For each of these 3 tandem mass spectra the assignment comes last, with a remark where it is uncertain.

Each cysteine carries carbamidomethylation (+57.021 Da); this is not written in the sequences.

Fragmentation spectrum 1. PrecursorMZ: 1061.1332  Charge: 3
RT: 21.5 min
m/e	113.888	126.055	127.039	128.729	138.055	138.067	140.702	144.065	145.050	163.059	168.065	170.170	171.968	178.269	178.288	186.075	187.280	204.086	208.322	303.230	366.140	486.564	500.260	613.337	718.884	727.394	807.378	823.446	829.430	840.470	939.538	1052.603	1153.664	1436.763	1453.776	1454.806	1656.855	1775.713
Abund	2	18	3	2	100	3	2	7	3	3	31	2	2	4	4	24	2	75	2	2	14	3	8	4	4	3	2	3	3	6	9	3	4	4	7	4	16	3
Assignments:
138.055	HexNAc fragment oxonium
144.065	HexNAc fragment oxonium
168.065	HexNAc-2H2O oxonium
186.075	HexNAc-H2O oxonium
204.086	HexNAc oxonium
366.140	HexHexNAc oxonium
500.260	y(4)
613.337	y(5)
727.394	Y0++
823.446	b(8)-H2O
840.470	y(7)
939.538	y(8)
1052.603	y(9)
1153.664	y(10)
1453.776	Y0
1656.855	Y1
Sequences that fit:
1. GNETIVNLIHSTR with an N-glycan of about 1728 Da, composition not settled (90%)

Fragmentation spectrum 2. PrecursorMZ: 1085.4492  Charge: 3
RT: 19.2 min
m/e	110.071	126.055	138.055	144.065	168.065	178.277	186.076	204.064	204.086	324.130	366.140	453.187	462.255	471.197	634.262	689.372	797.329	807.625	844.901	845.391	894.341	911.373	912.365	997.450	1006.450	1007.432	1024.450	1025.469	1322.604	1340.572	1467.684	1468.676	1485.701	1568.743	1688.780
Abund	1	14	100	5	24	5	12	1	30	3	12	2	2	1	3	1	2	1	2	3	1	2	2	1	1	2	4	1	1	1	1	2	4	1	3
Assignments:
110.071	imm H
138.055	HexNAc fragment oxonium
144.065	HexNAc fragment oxonium
168.065	HexNAc-2H2O oxonium
186.076	HexNAc-H2O oxonium
204.086	HexNAc oxonium
324.130	b(3)
366.140	HexHexNAc oxonium
453.187	b(4)-H2O
462.255	y(4)
471.197	b(4)
634.262	b(5)
689.372	y(6)
797.329	b(6)
844.901	Y1++
894.341	b(7)-NH3
911.373	b(7)
1006.450	b(8)-H2O
1007.432	b(8)-NH3
1024.450	b(8)
1485.701	Y0
1688.780	Y1
Sequences that fit:
1. EGHFYYNISEVK with an N-glycan of about 1769 Da, composition not settled (90%)

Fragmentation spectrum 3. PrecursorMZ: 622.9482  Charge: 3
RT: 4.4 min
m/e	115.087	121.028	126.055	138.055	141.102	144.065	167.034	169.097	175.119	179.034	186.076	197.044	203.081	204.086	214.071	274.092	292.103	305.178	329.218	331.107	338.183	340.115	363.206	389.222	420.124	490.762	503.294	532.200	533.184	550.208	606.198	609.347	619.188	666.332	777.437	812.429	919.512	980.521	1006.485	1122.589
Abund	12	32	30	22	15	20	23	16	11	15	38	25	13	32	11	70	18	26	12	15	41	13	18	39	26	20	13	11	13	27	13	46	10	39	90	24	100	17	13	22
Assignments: -
Sequences that fit: no confident match

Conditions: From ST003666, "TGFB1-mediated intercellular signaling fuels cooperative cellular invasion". The analysed material came from Homo sapiens. The proteins had been digested by trypsin. Mass spectrometer Thermo Orbitrap Fusion Lumos Tribrid, fragmentation HCD.